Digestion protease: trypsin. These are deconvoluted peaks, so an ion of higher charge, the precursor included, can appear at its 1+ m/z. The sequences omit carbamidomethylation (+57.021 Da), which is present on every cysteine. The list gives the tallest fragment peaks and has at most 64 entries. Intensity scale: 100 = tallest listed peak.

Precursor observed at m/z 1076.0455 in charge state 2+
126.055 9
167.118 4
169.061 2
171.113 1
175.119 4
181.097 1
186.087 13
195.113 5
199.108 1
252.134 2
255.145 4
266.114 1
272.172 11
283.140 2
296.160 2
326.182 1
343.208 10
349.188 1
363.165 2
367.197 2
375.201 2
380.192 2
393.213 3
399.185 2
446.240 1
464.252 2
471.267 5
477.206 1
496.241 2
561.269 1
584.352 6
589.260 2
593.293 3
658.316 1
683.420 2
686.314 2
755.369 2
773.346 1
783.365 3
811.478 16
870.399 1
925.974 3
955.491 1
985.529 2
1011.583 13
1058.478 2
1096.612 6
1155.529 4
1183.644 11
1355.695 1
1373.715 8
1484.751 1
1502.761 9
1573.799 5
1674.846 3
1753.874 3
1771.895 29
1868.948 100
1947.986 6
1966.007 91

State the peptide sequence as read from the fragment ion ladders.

In neutral form, the 2+ precursor at m/z 1076.0455 has a mass of 2150.076 Da.

y ladder as read from the C-terminus, with water plus a proton (19.018) as the base:
y1 175.119: +156.101 = R
y2 272.172: +97.053 = P
y3 343.208: +71.036 = A
y4 471.267: +128.059 = Q
y5 584.352: +113.085 = L/I
y6 683.420: +99.068 = V
y7 811.478: +128.058 = Q
y ion 1096.612: +285.134 = possibly E + R, or V + W
y ion 1183.644: +87.032 = S
y ion 1373.715: +190.071 = W(+3.99)
y ion 1502.761: +129.046 = E
y ion 1573.799: +71.038 = A
y ion 1674.846: +101.047 = T
y ion 1771.895: +97.049 = P
y ion 1868.948: +97.053 = P
y ion 1966.007: +97.059 = P
Remainder from the last y ion to MH+: 185.08 = possibly A + N, or G + Q

b ions in order from the N-terminus, measured from a proton (1.007):
b2 186.087: +185.080 = possibly A + N, or G + Q
b3 283.140: +97.053 = P
b4 380.192: +97.052 = P

From these steps alone: [gap 185.080]PPPTAEW(kyn)S[gap 285.134]QVLQAPR. Read L as L or I.

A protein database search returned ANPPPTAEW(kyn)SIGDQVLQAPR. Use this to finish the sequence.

185.080 = AN (calculated 185.080)
285.134 = IGD (calculated 285.132)
Whole peptide: calculated 2150.076 Da, measured 2150.076.

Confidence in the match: 90%
Assigned peaks:
175.119	y1
272.172	y2
343.208	y3
471.267	y4
584.352	y5
683.420	y6
811.478	y7
1096.612	y10
1183.644	y11
1373.715	y12
1502.761	y13
1573.799	y14
1674.846	y15
1771.895	y16
1868.948	y17
1966.007	y18
186.087	b2
283.140	b3
380.192	b4
326.182	y3-NH3
1355.695	y12-H2O
1484.751	y13-H2O
1753.874	y16-H2O
925.974	y17-H2O^2
1947.986	y18-H2O
169.061	b2-NH3
266.114	b3-NH3
363.165	b4-NH3
561.269	b6-NH3
255.145	a3
167.118	internal PP-CO
171.113	internal IG
181.097	internal PT-H2O
195.113	internal PP
199.108	internal PT
296.160	internal PPT
367.197	internal PPTA
393.213	internal PPPT
399.185	internal PTAE
464.252	internal PPPTA
496.241	internal PPTAE
589.260	internal PTAEW(kyn)
593.293	internal PPPTAE
686.314	internal PPTAEW(kyn)